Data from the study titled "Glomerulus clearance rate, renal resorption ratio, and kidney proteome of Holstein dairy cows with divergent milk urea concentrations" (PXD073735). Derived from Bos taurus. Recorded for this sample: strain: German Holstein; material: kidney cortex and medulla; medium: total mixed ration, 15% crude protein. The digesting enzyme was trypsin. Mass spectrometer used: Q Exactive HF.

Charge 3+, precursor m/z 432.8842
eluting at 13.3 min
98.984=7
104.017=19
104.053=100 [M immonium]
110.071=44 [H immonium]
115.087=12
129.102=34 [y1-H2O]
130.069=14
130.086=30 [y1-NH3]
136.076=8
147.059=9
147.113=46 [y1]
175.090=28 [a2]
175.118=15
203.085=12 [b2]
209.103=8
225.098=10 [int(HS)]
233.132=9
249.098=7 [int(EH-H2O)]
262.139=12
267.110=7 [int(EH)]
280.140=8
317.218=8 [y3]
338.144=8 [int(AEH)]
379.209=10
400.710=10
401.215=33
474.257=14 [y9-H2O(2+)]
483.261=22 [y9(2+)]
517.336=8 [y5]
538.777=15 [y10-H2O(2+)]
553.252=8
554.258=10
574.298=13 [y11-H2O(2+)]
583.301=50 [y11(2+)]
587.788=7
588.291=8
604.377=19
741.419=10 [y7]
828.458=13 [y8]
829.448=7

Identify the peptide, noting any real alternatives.
  MAEHSHSSLGIK | high
Probably co-isolated: AHAVC(pam)PQDPER, 3+, precursor 431.87. Ions: y1 175.12, b2 209.10, b3 280.14, b4 379.21, y3 401.22, b5 553.25